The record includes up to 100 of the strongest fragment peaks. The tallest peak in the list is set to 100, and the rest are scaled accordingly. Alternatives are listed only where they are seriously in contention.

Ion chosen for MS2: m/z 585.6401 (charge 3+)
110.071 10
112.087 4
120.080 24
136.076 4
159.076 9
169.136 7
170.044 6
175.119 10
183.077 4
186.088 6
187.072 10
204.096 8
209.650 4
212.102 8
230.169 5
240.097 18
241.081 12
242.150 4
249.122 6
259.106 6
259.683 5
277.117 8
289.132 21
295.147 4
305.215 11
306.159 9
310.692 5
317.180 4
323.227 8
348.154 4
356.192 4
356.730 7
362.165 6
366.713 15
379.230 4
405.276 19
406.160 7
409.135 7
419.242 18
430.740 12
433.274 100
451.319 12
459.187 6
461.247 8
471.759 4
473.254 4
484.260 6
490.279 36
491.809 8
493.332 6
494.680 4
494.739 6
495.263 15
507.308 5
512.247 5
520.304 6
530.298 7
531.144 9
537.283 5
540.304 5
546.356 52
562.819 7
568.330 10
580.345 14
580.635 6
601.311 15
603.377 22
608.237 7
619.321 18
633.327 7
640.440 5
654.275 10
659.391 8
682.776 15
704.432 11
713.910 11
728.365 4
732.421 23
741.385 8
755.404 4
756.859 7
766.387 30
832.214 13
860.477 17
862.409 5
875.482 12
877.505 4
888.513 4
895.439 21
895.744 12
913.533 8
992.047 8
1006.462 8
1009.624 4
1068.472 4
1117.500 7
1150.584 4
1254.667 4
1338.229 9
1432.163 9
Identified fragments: 112.087 (immonium R-NH3) | 120.080 (immonium F) | 159.076 (internal GE-CO) | 175.119 (y1) | 187.072 (internal GE) | 249.122 (internal EF-CO) | 259.106 (internal EF-H2O) | 277.117 (internal EF) | 289.132 (y2-NH3) | 305.215 (intact tag) | 306.159 (y2) | 348.154 (internal FEA) | 405.276 (a1) | 406.160 (internal EFE) | 419.242 (y3) | 433.274 (b1) | 473.254 (y4-NH3) | 490.279 (y4) | 512.247 (y8++) | 546.356 (b2) | 601.311 (y5-H2O) | 603.377 (b3) | 619.321 (y5) | 732.421 (b4) | 766.387 (y6) | 860.477 (b5) | 895.439 (y7) | 1006.462 (y8-NH3)
Match: (+304.21)-QIGEQEFEALMR
P(correct): 99%
PTMs: a TMTpro tag on the N-terminus
Elemental formula: C70[13C]7H124N18[15N]2O24S
Precursor error: -0.5 ppm
Intensity explained: 49%
Precursor neutral mass: 1753.898 Da
Termini: one end was not made by the enzyme

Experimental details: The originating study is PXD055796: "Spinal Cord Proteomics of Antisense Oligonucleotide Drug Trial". This sample is of Homo sapiens origin. Sample conditions: run type: fraction series; material: spinal cord tissue; extract: high-pH reversed-phase peptide fraction; fraction: 62. Digestion of the proteins employed trypsin. Spectra were recorded on Orbitrap Astral using HCD fragmentation.